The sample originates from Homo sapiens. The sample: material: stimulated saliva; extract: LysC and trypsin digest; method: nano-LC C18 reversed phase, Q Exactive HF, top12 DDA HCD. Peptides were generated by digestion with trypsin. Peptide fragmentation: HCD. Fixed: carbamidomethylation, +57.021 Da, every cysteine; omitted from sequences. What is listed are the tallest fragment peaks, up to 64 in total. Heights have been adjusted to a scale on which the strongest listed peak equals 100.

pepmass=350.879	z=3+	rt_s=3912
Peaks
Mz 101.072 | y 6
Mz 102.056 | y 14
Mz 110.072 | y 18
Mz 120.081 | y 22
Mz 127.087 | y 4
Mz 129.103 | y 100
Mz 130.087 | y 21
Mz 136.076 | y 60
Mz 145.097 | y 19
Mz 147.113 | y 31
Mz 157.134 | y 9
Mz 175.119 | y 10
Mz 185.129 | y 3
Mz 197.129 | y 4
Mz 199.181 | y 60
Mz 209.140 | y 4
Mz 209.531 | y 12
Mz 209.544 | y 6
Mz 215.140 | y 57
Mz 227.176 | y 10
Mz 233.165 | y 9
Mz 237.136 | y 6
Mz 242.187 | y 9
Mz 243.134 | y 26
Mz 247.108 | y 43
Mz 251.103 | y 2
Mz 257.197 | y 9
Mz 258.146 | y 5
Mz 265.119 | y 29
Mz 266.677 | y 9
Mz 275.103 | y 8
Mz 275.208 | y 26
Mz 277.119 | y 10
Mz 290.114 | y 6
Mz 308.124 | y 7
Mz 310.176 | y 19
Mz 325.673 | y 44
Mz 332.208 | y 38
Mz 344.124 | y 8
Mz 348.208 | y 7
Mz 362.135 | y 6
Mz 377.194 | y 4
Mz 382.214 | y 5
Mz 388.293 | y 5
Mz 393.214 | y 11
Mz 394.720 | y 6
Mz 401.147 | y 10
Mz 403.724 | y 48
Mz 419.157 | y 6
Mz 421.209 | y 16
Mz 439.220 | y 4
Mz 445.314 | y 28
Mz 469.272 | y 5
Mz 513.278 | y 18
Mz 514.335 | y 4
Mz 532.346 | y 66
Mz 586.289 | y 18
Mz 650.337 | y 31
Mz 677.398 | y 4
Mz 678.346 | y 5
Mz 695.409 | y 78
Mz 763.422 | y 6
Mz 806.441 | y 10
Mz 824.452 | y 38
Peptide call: LLEYSGLKK
ID confidence: firm, 99%
Could also be: none
Calculated monoisotopic mass: 1049.6121 Da; Matched intensity: 62%; Backbone bonds with an ion: 8 of 8; Taxon: Homo sapiens; Order not fixed by the main ion series: none
Labelled peaks: 147.11 [y1 +K], 275.21 [y2 +K], 388.29 [y3 +L], 445.31 [y4 +G], 532.35 [y5 +S], 266.68 [y5²⁺], 695.41 [y6 +Y], 348.21 [y6²⁺], 824.45 [y7 +E], 469.27 [y8²⁺ +L], 227.18 [b2 +LL], 129.10 [y1-H2O], 130.09 [y1-NH3], 257.20 [y2-H2O], 514.34 [y5-H2O], 677.40 [y6-H2O], 806.44 [y7-H2O], 403.72 [y7-H2O²⁺], 199.18 [a2], 215.14 [int LE-CO], 242.19 [int LK], 243.13 [int LE], 251.10 [int YS], 258.15 [int SGL], 290.11 [int YSG-H2O], 308.12 [int YSG], 421.21 [int YSGL], 102.06 [E immonium], 136.08 [Y immonium]